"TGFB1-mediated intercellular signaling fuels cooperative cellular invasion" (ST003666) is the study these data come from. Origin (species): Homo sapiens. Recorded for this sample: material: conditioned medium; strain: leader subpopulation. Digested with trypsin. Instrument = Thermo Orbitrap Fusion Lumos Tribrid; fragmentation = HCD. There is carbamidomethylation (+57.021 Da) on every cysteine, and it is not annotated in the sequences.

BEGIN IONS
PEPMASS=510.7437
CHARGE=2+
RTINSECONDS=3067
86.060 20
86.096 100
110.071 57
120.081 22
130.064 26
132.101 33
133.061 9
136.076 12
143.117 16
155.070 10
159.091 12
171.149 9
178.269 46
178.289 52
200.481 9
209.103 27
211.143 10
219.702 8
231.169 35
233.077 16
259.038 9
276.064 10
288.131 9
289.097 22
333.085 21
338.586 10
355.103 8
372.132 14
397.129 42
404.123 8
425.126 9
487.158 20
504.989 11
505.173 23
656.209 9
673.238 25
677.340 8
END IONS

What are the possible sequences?
DCGATWVVL [0.99]

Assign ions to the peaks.
y1 at 132.101, y2 at 231.169, b2 at 276.064, b3 at 333.085, b4 at 404.123, b5 at 505.173, b5-H2O at 487.158, b6-H2O at 673.238, internal CGA at 289.097, immonium L/I at 86.096, immonium W at 159.091